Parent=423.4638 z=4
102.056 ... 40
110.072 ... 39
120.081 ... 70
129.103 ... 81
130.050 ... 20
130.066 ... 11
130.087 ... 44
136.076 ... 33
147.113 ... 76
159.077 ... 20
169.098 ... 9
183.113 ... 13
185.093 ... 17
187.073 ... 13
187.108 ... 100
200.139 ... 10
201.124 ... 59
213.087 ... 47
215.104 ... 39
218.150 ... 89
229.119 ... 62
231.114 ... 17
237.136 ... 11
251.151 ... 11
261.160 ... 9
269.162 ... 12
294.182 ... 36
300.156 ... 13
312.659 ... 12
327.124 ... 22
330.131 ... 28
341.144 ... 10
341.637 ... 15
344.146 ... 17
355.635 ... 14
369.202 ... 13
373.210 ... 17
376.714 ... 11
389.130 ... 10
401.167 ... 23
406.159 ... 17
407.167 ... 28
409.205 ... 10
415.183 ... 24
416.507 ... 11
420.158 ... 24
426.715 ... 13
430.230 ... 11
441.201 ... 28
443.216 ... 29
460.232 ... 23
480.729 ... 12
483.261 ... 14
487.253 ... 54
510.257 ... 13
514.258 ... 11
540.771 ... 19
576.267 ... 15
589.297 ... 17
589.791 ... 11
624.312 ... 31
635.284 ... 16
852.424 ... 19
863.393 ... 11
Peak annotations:
147.113	y1 +K
218.150	y2 +A
430.230	y4 +PD
487.253	y5 +G
624.312	y6 +H
312.659	y6^2+
369.202	y7^2+ +I
852.424	y8 +D
426.715	y8^2+
483.261	y9^2+ +I
540.771	y10^2+ +D
589.297	y11^2+ +P
229.119	b2 +ID
443.216	b4 +VD
129.103	y1-H2O
130.087	y1-NH3
200.139	y2-H2O
201.124	a2
330.131	int DVD
341.144	int GPDA
344.146	int DID
401.167	int DVDA
407.167	int HGPD
441.201	int PDID
110.072	Imm-H
Candidate peptides:
1. IDVDAPDIDIHGPDAK - very strong
Modifications: none
Calculated mass: 1689.8210 Da
Mass error: +3.0 ppm
Intensity explained: 50%
Protein's organism: Homo sapiens

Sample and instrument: The biological material was derived from Homo sapiens. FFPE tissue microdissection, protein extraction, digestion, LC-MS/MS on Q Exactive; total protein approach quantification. Sample conditions: material: colorectal tissue, microdissected cells (FFPE); clinical group: adenoma. The peptides result from digestion with trypsin. The peptide ions were fragmented by HCD.